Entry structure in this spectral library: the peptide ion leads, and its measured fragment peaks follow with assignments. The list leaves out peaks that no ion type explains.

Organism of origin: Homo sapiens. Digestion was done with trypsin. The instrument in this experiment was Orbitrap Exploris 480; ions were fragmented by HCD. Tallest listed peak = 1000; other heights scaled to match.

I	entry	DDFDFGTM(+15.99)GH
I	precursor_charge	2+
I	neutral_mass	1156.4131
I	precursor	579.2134
MZ, relative abundance, label
110.072, 104, immonium H
120.081, 1000, immonium F
156.077, 177, y1
203.067, 95, a2
213.100, 57, y2
231.062, 225, b2
235.107, 82, internal DF-CO
263.103, 164, internal DF
360.132, 67, y3
454.206, 78, y5-CH4SO
461.183, 67, y4
518.200, 136, y5
601.274, 116, y6-CH4SO
665.276, 92, y6
780.295, 122, y7
P(correct): 99%

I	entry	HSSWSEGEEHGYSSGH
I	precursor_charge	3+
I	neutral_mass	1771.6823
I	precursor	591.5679
MZ, relative abundance, label
110.071, 1000, immonium H
156.077, 418, y1
159.093, 114, immonium W
195.088, 54, y2-H2O
197.105, 52, a2
213.099, 55, y2
225.098, 223, b2
300.133, 53, y3
372.656, 81, y7++
387.163, 62, y4
585.566, 63, prec-H2O+++
585.897, 76, prec-NH3+++
607.245, 166, y6
638.248, 56, y12++
731.286, 64, y13++
900.353, 58, b8
1029.395, 82, b9
1059.411, 71, y10
1148.429, 58, b10-H2O
P(correct): 99%